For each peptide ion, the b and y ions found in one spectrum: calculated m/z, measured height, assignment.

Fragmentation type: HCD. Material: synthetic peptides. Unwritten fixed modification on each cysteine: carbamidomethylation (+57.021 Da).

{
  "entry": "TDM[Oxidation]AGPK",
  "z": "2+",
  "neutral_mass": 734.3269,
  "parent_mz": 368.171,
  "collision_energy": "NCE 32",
  "ions": [[147.113, 21, "y1"], [217.082, 33, "b2"], [244.166, 83, "y2"], [301.187, 98, "y3"], [364.117, 8, "b3"], [372.224, 90, "y4"], [519.260, 75, "y5"], [634.286, 100, "y6"]]
}

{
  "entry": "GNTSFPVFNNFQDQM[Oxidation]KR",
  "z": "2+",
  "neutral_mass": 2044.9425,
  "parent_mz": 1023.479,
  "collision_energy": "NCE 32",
  "ions": [[172.072, 28, "b2"], [175.119, 42, "y1"], [273.119, 32, "b3"], [303.214, 12, "y2"], [360.151, 19, "b4"], [450.249, 11, "y3"], [507.220, 12, "b5"], [578.308, 49, "y4"], [598.777, 4, "y9^2"], [604.273, 4, "b6"], [672.312, 32, "y10^2"], [693.335, 23, "y5"], [703.341, 5, "b7"], [721.846, 4, "y11^2"], [770.372, 100, "y12^2"], [821.393, 21, "y6"], [843.906, 26, "y13^2"], [887.422, 4, "y14^2"], [968.462, 18, "y7"], [1082.505, 23, "y8"], [1196.548, 44, "y9"], [1343.616, 46, "y10"], [1442.685, 14, "y11"], [1539.737, 96, "y12"], [1686.806, 4, "y13"]]
}

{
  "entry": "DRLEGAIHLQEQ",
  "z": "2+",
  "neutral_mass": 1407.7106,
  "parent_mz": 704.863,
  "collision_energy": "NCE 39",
  "ions": [[147.076, 39, "y1"], [272.135, 5, "b2"], [276.119, 3, "y2"], [385.219, 1, "b3"], [404.178, 2, "y3"], [446.735, 61, "b8^2"], [503.277, 11, "b9^2"], [514.262, 9, "b4"], [517.262, 1, "y4"], [567.307, 11, "b10^2"], [571.283, 4, "b5"], [631.828, 3, "b11^2"], [642.321, 32, "b6"], [654.321, 3, "y5"], [755.405, 100, "b7"], [892.464, 22, "b8"], [1005.548, 5, "b9"], [1133.606, 1, "b10"]]
}

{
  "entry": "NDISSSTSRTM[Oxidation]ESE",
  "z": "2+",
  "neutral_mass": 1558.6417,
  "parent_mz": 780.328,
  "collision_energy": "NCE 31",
  "ions": [[148.060, 5, "y1"], [230.077, 100, "b2"], [235.092, 14, "y2"], [343.161, 64, "b3"], [430.193, 15, "b4"], [665.793, 7, "y12^2"], [768.319, 8, "y6"], [855.351, 14, "y7"], [956.399, 25, "y8"], [1043.431, 30, "y9"], [1130.463, 33, "y10"], [1217.495, 75, "y11"], [1330.579, 13, "y12"]]
}

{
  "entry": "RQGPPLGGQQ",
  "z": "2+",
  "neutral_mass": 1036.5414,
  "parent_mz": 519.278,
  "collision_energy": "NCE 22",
  "ions": [[147.076, 92, "y1"], [275.135, 12, "y2"], [285.167, 21, "b2"], [332.156, 9, "y3"], [342.188, 19, "b3"], [382.214, 5, "b8^2"], [389.178, 29, "y4"], [439.241, 12, "b4"], [446.243, 32, "b9^2"], [502.262, 13, "y5"], [599.315, 9, "y6"], [649.378, 74, "b6"], [696.367, 15, "y7"], [706.399, 31, "b7"], [753.389, 17, "y8"], [763.421, 36, "b8"], [891.480, 100, "b9"]]
}

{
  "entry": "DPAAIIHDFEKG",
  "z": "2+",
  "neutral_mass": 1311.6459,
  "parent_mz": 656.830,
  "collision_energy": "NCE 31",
  "ions": [[204.134, 38, "y2"], [213.087, 41, "b2"], [284.124, 92, "b3"], [333.177, 6, "y3"], [355.161, 100, "b4"], [366.669, 1, "y6^2"], [423.211, 5, "y7^2"], [468.245, 43, "b5"], [479.753, 5, "y8^2"], [480.245, 16, "y4"], [515.272, 14, "y9^2"], [550.790, 14, "y10^2"], [555.267, 2, "b10^2"], [595.272, 21, "y5"], [599.317, 83, "y11^2"], [619.314, 3, "b11^2"], [718.388, 9, "b7"], [732.331, 49, "y6"], [833.415, 8, "b8"], [845.415, 61, "y7"], [958.499, 45, "y8"], [980.484, 7, "b9"], [1029.536, 40, "y9"], [1100.573, 24, "y10"], [1109.526, 22, "b10"]]
}

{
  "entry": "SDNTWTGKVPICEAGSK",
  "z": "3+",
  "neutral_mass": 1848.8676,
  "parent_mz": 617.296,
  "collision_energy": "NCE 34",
  "ions": [[147.113, 12, "y1"], [203.066, 14, "b2"], [234.145, 5, "y2"], [291.166, 6, "y3"], [317.109, 4, "b3"], [362.203, 9, "y4"], [418.157, 9, "b4"], [431.210, 23, "y8^2"], [480.745, 2, "y9^2"], [491.246, 7, "y5"], [573.303, 5, "y11^2"], [623.827, 12, "y12^2"], [651.277, 30, "y6"], [716.866, 10, "y13^2"], [764.361, 12, "y7"], [767.390, 5, "y14^2"], [824.412, 5, "y15^2"], [861.413, 100, "y8"], [890.400, 2, "b8"], [960.482, 16, "y9"], [989.469, 4, "b9"], [1088.577, 2, "y10"], [1145.598, 6, "y11"], [1246.646, 4, "y12"]]
}

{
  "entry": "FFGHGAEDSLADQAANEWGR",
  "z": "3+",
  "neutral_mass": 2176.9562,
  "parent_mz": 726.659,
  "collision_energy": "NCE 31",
  "ions": [[175.119, 14, "y1"], [232.140, 28, "y2"], [295.144, 3, "b2"], [402.193, 2, "y7^2"], [418.220, 37, "y3"], [431.180, 4, "b8^2"], [474.696, 12, "b9^2"], [489.224, 8, "b4"], [531.238, 9, "b10^2"], [546.246, 5, "b5"], [547.262, 18, "y4"], [566.757, 5, "b11^2"], [617.283, 9, "b6"], [624.270, 11, "b12^2"], [661.305, 53, "y5"], [688.299, 4, "b13^2"], [723.818, 7, "b14^2"], [732.342, 100, "y6"], [746.326, 10, "b7"], [759.336, 1, "b15^2"], [803.379, 75, "y7"], [816.358, 1, "b16^2"], [861.353, 16, "b8"], [880.879, 2, "b17^2"], [931.438, 31, "y8"], [948.385, 42, "b9"], [1046.465, 31, "y9"], [1061.469, 21, "b10"], [1117.502, 18, "y10"], [1132.506, 14, "b11"], [1247.533, 12, "b12"], [1375.591, 2, "b13"]]
}

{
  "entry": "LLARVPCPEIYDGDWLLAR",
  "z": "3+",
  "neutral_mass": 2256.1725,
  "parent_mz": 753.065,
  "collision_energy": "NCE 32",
  "ions": [[175.119, 10, "y1"], [227.175, 17, "b2"], [246.156, 11, "y2"], [325.721, 2, "b6^2"], [359.240, 14, "y3"], [405.736, 14, "b7^2"], [454.263, 2, "b8^2"], [454.314, 11, "b4"], [472.324, 13, "y4"], [518.784, 22, "b9^2"], [553.382, 21, "b5"], [554.775, 2, "y9^2"], [575.326, 7, "b10^2"], [650.435, 3, "b6"], [658.404, 46, "y5"], [724.364, 5, "y12^2"], [773.430, 7, "y6"], [810.465, 66, "b7"], [830.452, 61, "y7"], [852.906, 1, "y14^2"], [945.479, 62, "y8"], [980.491, 2, "y16^2"], [1016.009, 23, "y17^2"], [1036.561, 72, "b9"], [1072.552, 6, "y18^2"], [1108.542, 100, "y9"], [1149.645, 20, "b10"], [1221.626, 30, "y10"], [1350.669, 4, "y11"], [1447.722, 9, "y12"], [1599.784, 3, "b14"]]
}

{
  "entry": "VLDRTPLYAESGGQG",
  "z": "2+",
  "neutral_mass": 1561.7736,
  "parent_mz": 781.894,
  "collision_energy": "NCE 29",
  "ions": [[204.098, 30, "y2"], [261.119, 18, "y3"], [318.141, 16, "y4"], [405.173, 25, "y5"], [484.288, 21, "b4"], [515.290, 17, "b9^2"], [534.215, 15, "y6"], [579.811, 11, "b10^2"], [585.336, 29, "b5"], [795.472, 59, "b7"], [958.536, 93, "b8"], [1029.573, 67, "b9"], [1158.615, 100, "b10"], [1245.647, 33, "b11"], [1350.628, 12, "y13"], [1359.690, 43, "b13"]]
}

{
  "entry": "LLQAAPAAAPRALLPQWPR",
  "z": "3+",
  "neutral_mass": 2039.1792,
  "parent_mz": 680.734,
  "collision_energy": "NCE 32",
  "ions": [[227.175, 9, "b2"], [272.172, 1, "y2"], [342.185, 2, "y5^2"], [355.234, 7, "b3"], [426.271, 4, "b4"], [497.308, 2, "b5"], [617.364, 3, "y10^2"], [652.883, 4, "y11^2"], [683.362, 3, "y5"], [688.401, 5, "y12^2"], [723.920, 5, "y13^2"], [772.446, 100, "y14^2"], [807.965, 31, "y15^2"], [843.484, 59, "y16^2"], [907.513, 45, "y17^2"], [964.055, 3, "y18^2"]]
}

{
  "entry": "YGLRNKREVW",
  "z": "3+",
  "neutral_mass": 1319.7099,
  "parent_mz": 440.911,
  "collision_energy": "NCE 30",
  "ions": [[205.097, 11, "y1"], [221.092, 2, "b2"], [444.762, 3, "b7^2"], [494.278, 2, "y7^2"], [509.283, 20, "b8^2"], [550.820, 14, "y8^2"], [558.817, 20, "b9^2"], [579.331, 100, "y9^2"], [589.309, 2, "y4"]]
}